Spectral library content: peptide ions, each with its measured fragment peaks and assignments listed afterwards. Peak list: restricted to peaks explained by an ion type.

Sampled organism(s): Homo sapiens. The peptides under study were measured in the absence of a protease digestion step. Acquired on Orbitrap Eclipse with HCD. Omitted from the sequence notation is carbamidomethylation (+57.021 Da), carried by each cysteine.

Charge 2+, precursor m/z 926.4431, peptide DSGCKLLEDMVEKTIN
```
[133.041, 289] imm(C(cam))
[133.062, 198] y(1)
[187.143, 536] int. TI-CO
[203.064, 188] b(2)
[215.137, 238] int. TI
[240.133, 820] int. EK-H2O
[242.077, 226] b(3)-H2O
[258.144, 212] int. EK
[289.132, 340] int. CK
[359.191, 220] int. EKT
[392.124, 254] a(4)
[420.121, 440] b(4)
[475.285, 382] y(4)
[548.218, 222] b(5)
[604.325, 330] y(5)
[643.297, 435] b(6)-H2O
[661.296, 999] b(6)
[703.408, 160] y(6)
[746.382, 229] a(7)
[774.384, 594] b(7)
[794.867, 726] b(14)-H2O²⁺
[795.376, 808] b(14)-NH3²⁺
[803.875, 953] b(14)²⁺
[834.427, 168] y(7)
[851.420, 600] b(15)-H2O²⁺
[851.904, 282] b(15)-NH3²⁺
[860.411, 452] b(15)²⁺
[903.419, 398] b(8)
[917.454, 301] parent-H2O²⁺
[917.936, 810] parent-NH3²⁺
[1018.454, 650] b(9)
[1078.526, 243] y(9)
[1149.490, 345] b(10)
[1191.588, 242] y(10)
[1248.561, 609] b(11)
[1304.700, 178] y(11)
[1377.594, 428] b(12)
[1505.707, 246] b(13)
```
Match confidence: firm, 99%

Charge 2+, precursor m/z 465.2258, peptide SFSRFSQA
```
[120.080, 300] imm(F)
[200.101, 53] y(2)-H2O
[201.087, 76] y(2)-NH3
[207.112, 999] a(2)
[216.098, 23] int. SQ
[235.108, 128] b(2)
[244.141, 42] int. SR
[288.120, 41] y(3)-NH3
[348.166, 56] b(6)-NH3²⁺
[391.207, 33] int. FSR
[450.246, 36] a(4)
[460.224, 38] b(4)-H2O
[478.243, 145] b(4)
[591.289, 28] y(5)-NH3
[597.311, 47] a(5)
[607.292, 74] b(5)-H2O
[608.307, 60] y(5)
[625.308, 51] b(5)
[677.327, 30] y(6)-H2O
[678.321, 339] y(6)-NH3
[684.345, 72] a(6)
[694.334, 79] b(6)-H2O
[695.346, 469] y(6)
[712.341, 105] b(6)
[812.409, 40] a(7)
[825.394, 30] y(7)-NH3
[840.390, 39] b(7)
[842.402, 26] y(7)
```
Match confidence: firm, 99%

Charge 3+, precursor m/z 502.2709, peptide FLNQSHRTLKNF
```
[120.080, 999] imm(F)
[166.086, 63] y(1)
[233.165, 537] a(2)
[261.155, 165] b(2)
[280.134, 61] y(2)
[294.168, 60] int. HR
[458.255, 80] y(7)²⁺
[496.261, 53] parent-H2O³⁺
[496.605, 103] parent-NH3³⁺
[540.295, 127] b(9)-H2O²⁺
[557.298, 77] y(9)-NH3²⁺
[565.805, 61] y(9)²⁺
[613.342, 61] b(10)²⁺
[622.837, 640] y(10)²⁺
[670.866, 113] y(11)-NH3²⁺
[679.380, 345] y(11)²⁺
[915.510, 53] y(7)
[1002.551, 129] y(8)
```
Match confidence: firm, 99%